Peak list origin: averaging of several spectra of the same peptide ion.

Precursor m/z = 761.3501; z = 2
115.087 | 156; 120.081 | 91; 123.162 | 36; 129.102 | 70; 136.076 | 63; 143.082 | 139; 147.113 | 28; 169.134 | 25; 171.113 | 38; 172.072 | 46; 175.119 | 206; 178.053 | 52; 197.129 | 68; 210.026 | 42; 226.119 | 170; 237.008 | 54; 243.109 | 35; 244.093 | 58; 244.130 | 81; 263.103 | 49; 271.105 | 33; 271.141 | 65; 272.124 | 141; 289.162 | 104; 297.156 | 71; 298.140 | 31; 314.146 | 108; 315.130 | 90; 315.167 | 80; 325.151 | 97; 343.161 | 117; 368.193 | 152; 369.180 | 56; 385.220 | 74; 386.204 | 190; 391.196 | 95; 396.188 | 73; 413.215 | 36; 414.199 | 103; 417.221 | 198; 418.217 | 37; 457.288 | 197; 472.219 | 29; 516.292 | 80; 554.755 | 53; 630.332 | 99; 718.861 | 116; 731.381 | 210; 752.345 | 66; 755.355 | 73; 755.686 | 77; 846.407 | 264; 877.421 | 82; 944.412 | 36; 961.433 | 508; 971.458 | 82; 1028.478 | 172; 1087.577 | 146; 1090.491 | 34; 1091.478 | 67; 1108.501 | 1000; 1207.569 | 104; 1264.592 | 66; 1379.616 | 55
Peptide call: AAN(deam)GVFDDTNVQNR
Conf.: very high
PTMs: deamidation on N3
Elemental formula: C62H96N20O25
Theoretical neutral mass: 1520.6855 Da
Explained intensity: 65%
Bonds covered: 12 of 13
Order not fixed by the main ion series: none
Peak labels:
115.087 | 156 a2; 120.081 | 91 imm. F; 123.162 | 36 unknown; 129.102 | 70 unknown; 136.076 | 63 unknown; 143.082 | 139 b2; 147.113 | 28 unknown; 169.134 | 25 unknown; 171.113 | 38 unknown; 172.072 | 46 unknown; 175.119 | 206 y1; 178.053 | 52 unknown; 197.129 | 68 unknown; 210.026 | 42 unknown; 226.119 | 170 unknown; 237.008 | 54 unknown; 243.109 | 35 internal-QN; 244.093 | 58 internal-AN(deam)G; 244.130 | 81 unknown; 263.103 | 49 internal-FD; 271.105 | 33 unknown; 271.141 | 65 unknown; 272.124 | 141 internal-N(deam)GV; 289.162 | 104 y2; 297.156 | 71 internal-TNV-18; 298.140 | 31 unknown; 314.146 | 108 unknown; 315.130 | 90 b4; 315.167 | 80 internal-TNV; 325.151 | 97 unknown; 343.161 | 117 internal-AN(deam)GV; 368.193 | 152 unknown; 369.180 | 56 unknown; 385.220 | 74 unknown; 386.204 | 190 a5; 391.196 | 95 unknown; 396.188 | 73 b5-18; 413.215 | 36 unknown; 414.199 | 103 b5; 417.221 | 198 y3; 418.217 | 37 y3+i; 457.288 | 197 unknown; 472.219 | 29 y8-18^2; 516.292 | 80 y4; 554.755 | 53 y9^2; 630.332 | 99 y5; 718.861 | 116 unknown; 731.381 | 210 y6; 752.345 | 66 parent-18^2; 755.355 | 73 unknown; 755.686 | 77 unknown; 846.407 | 264 y7; 877.421 | 82 unknown; 944.412 | 36 y8-17; 961.433 | 508 y8; 971.458 | 82 unknown; 1028.478 | 172 unknown; 1087.577 | 146 unknown; 1090.491 | 34 y9-18; 1091.478 | 67 y9-17; 1108.501 | 1000 y9; 1207.569 | 104 y10; 1264.592 | 66 y11; 1379.616 | 55 y12

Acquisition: Derived from Escherichia coli. Precursors were fragmented using HCD.